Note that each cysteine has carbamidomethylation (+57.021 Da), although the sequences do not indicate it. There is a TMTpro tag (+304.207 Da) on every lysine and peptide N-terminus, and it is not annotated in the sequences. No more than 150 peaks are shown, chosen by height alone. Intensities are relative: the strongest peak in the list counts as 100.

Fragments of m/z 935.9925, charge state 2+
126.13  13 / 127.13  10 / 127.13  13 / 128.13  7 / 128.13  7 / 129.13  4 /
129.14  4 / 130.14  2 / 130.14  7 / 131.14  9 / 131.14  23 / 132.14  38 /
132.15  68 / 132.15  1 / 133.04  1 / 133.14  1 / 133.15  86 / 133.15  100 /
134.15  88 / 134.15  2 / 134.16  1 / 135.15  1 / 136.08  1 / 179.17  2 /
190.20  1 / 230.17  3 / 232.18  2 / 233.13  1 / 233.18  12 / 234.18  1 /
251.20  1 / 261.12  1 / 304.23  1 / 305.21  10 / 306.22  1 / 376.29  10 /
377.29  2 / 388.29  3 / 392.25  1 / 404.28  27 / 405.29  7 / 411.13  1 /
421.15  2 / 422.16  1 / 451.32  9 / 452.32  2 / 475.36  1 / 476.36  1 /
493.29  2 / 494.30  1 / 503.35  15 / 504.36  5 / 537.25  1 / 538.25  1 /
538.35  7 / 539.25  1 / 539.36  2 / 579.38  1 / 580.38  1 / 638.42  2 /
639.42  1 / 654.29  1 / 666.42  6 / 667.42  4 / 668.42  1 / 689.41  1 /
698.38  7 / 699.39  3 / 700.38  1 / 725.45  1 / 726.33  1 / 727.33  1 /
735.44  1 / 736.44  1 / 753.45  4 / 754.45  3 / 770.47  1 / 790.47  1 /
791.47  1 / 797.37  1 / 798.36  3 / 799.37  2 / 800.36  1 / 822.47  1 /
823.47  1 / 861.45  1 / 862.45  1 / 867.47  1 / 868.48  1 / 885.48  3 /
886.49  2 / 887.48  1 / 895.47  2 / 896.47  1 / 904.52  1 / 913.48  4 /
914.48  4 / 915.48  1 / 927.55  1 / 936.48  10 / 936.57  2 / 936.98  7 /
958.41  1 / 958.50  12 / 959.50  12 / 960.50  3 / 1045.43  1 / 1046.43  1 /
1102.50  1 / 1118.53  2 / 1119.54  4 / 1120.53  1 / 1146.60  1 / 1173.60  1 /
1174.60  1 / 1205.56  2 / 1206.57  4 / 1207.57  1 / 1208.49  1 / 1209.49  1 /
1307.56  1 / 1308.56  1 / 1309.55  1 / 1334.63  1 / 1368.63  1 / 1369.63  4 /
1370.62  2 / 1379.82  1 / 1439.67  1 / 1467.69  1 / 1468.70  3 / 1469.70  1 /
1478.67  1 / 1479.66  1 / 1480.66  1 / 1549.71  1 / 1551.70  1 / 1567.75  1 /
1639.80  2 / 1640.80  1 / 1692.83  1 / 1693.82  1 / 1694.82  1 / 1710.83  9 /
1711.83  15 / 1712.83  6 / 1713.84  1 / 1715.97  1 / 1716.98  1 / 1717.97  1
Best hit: VVYSCPYCSK (99%)
Mods: only the fixed ones
Calculated monoisotopic mass: 1869.9614 Da
Bond coverage: 9 of 9
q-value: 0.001
Fragment annotation:
126.13 → reporter ion
127.13 → reporter ion
127.13 → reporter ion
128.13 → reporter ion
128.13 → reporter ion
129.13 → reporter ion
129.14 → reporter ion
130.14 → reporter ion
130.14 → reporter ion
131.14 → reporter ion
131.14 → reporter ion
132.14 → reporter ion
132.15 → reporter ion
132.15 → reporter ion
133.04 → immonium C(cam)
133.14 → reporter ion
133.15 → reporter ion
133.15 → reporter ion
134.15 → reporter ion
134.15 → reporter ion
134.16 → reporter ion
135.15 → reporter ion
136.08 → immonium Y
233.13 → int. PY-CO
261.12 → int. PY
305.21 → tag ion
306.22 → tag ion isotope
376.29 → a1
377.29 → a1 isotope
404.28 → b1
405.29 → b1 isotope
411.13 → int. YSC
421.15 → int. CPY
422.16 → int. CPY isotope
451.32 → y1
452.32 → y1 isotope
475.36 → a2
476.36 → a2 isotope
503.35 → b2
504.36 → b2 isotope
538.35 → y2
539.36 → y2 isotope
638.42 → a3
639.42 → a3 isotope
666.42 → b3
667.42 → b3 isotope
668.42 → b3 2nd isotope
698.38 → y3
699.39 → y3 isotope
725.45 → a4
735.44 → b4-H2O
736.44 → b4-H2O isotope
753.45 → b4
754.45 → b4 isotope
861.45 → y4
862.45 → y4 isotope
885.48 → a5
886.49 → a5 isotope
887.48 → a5 2nd isotope
895.47 → b5-H2O
896.47 → b5-H2O isotope
913.48 → b5
914.48 → b5 isotope
915.48 → b5 2nd isotope
958.50 → y5
959.50 → y5 isotope
960.50 → y5 2nd isotope
1118.53 → y6
1173.60 → b7
1205.56 → y7
1368.63 → y8
1467.69 → y9

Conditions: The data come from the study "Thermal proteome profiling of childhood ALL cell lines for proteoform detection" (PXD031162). The sample derives from Homo sapiens. Experimental condition: material: cells; health: childhood B cell precursor acute lymphoblastic leukemia; extract: soluble protein after heat treatment; fraction: 56. Protein cleavage by trypsin. Instrument = Q Exactive HF; fragmentation = HCD.